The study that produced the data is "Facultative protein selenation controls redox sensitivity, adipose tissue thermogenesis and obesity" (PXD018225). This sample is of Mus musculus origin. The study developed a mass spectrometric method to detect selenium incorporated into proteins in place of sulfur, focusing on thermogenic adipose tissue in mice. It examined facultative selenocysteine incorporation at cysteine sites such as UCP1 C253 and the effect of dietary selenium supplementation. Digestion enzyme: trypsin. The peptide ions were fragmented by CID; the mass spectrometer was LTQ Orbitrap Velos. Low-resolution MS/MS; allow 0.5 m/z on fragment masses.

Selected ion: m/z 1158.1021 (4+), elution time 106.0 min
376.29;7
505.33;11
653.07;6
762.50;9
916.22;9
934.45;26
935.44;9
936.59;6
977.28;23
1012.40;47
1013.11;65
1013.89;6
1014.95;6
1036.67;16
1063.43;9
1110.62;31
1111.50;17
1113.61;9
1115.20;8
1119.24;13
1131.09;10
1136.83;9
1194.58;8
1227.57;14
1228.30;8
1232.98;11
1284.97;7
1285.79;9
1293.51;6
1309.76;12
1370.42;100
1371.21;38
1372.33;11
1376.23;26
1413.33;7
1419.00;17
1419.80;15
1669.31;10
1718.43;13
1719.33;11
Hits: {"[+229.1629]-K[+229.1629]SITNSTLTSTGSSEAPVSFDGLPLEEEVMEGDGSLEK[+229.1629]": "good"}
Mods: a TMT 6/10/11-plex tag on the N-terminus, a TMT 6/10/11-plex tag on K1 and a TMT 6/10/11-plex tag on K38
Calculated monoisotopic mass: 4628.3511 Da
Explained intensity: 51%
Bond coverage: 14 of 37
Organism: Mus musculus
Fragment matches:
376.29 y1
505.33 y2
762.50 y5
934.45 y7
935.44 y7 isotope
977.28 b15++
1012.40 b16++
1063.43 y8
1110.62 b18++
1194.58 y9
1227.57 b20++
1284.97 b21++
1293.51 y10
1370.42 b23++
1419.00 b24++
1669.31 b28++
1718.43 b29++